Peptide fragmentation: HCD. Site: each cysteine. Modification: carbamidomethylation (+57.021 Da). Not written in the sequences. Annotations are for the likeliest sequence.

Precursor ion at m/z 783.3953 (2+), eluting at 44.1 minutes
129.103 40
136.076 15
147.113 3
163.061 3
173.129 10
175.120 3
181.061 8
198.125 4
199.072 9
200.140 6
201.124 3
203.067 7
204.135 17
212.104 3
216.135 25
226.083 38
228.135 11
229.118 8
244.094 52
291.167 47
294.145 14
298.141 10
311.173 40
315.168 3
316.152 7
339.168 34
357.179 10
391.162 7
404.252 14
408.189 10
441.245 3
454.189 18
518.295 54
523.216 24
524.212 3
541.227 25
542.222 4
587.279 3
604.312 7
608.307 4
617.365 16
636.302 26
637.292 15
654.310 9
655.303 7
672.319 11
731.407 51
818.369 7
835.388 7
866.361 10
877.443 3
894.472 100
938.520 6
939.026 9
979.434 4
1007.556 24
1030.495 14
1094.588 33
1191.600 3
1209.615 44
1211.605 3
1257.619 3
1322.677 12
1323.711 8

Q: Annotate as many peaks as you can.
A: {"y2": 204.135, "y3": 291.167, "y4": 404.252, "y5": 518.295, "y6": 617.365, "y7": 731.407, "y8": 894.472, "y9": 1007.556, "y10": 1094.588, "y11": 1209.615, "b2": 244.094, "b3": 357.179, "b6": 672.319, "b7": 835.388, "y8-NH3": 877.443, "y11-H2O": 1191.600, "b2-H2O": 226.083, "b3-H2O": 339.168, "b5-H2O": 541.227, "b6-H2O": 654.310, "b9-H2O": 1030.495, "b11-H2O": 1257.619, "internal-SL-CO": 173.129, "internal-SK-H2O": 198.125, "internal-NI-CO": 200.140, "internal-SL": 201.124, "internal-DS": 203.067, "internal-SK": 216.135, "internal-NI": 228.135, "internal-ID": 229.118, "internal-IDS-H2O": 298.141, "internal-NLS": 315.168, "internal-IDS": 316.152, "internal-NVNL": 441.245, "Y immonium": 136.076}

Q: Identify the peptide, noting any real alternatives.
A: ENIDSLYNVNLSKG 99%

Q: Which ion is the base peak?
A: The ion at m/z 894.472 is y8, corresponding to the last 8 residues (YNVNLSKG), charge 1+.

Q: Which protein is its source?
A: Epithelial sodium channel subunit delta (SCNN1D, P51172), residues 321 to 334.

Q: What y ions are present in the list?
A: y2, y3, y4, y5, y6, y7, y8, y9, y10 and y11.